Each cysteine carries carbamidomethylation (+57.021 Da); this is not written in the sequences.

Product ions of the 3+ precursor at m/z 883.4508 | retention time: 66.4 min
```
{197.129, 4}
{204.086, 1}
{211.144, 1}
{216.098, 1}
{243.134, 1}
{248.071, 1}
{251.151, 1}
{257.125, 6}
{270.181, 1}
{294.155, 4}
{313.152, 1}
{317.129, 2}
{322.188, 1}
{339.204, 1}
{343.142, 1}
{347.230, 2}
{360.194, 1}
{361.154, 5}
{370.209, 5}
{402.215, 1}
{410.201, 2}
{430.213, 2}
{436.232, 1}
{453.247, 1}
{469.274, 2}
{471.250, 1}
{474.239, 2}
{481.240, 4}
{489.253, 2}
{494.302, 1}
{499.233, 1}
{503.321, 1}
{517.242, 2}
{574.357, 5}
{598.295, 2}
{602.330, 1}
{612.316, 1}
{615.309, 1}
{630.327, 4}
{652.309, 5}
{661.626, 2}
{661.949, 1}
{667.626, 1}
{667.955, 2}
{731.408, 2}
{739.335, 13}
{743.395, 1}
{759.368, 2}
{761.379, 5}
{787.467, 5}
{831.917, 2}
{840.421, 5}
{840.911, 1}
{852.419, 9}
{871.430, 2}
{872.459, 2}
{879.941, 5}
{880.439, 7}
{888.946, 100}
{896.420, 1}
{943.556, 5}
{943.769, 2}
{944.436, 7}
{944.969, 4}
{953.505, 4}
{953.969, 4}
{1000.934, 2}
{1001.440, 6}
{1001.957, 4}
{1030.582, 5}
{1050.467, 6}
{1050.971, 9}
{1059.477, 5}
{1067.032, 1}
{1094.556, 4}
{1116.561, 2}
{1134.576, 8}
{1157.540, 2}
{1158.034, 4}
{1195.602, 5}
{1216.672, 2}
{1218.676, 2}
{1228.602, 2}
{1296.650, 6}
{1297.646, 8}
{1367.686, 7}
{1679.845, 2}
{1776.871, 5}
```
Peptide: IGVCSLLEPPSQATTK[GG]LSSENFR
ID confidence: confident
Modified residues: a diglycine remnant of ubiquitin on K16; Formula: C113H186N32O39S; Mass error: +1.1 ppm; Matched intensity: 60%; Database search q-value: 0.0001; Taxon: Mus musculus; Neutral mass: 2647.331 Da; Residues the ladder does not order: I1-V3, L7-E8, P10-Q12, S19-E20, F22-R23
Matched peaks: 216.098 = int. SQ, 243.134 = int. LE, 248.071 = int. CS, 270.181 = b3, 313.152 = int. PSQ, 317.129 = int. GVC, 322.188 = y2, 343.142 = int. CSL-H2O, 361.154 = int. CSL, 402.215 = a4, 410.201 = int. PPSQ, 430.213 = b4, 436.232 = y3, 474.239 = int. CSLL, 481.240 = int. PPSQA, 499.233 = b5-H2O, 517.242 = b5, 602.330 = a6, 612.316 = b6-H2O, 630.327 = b6, 652.309 = y5, 739.335 = y6, 831.917 = y14-NH3 2+, 840.421 = y14 2+, 852.419 = y7, 872.459 = b8, 879.941 = y15-H2O 2+, 880.439 = y15-NH3 2+, 888.946 = y15 2+, 1094.556 = y8, 1195.602 = y9, 1228.602 = b22-H2O 2+, 1296.650 = y10, 1297.646 = y10 M+1, 1367.686 = y11, 1679.845 = y14, 1776.871 = y15

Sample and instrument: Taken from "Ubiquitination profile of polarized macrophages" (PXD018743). Sample species: Mus musculus. The sample: material: macrophages; treatment: interleukin-4; extract: K-ε-GG ubiquitin remnant peptide enrichment. The peptides come from proteins digested with trypsin. Spectra from Q Exactive, fragmentation method HCD.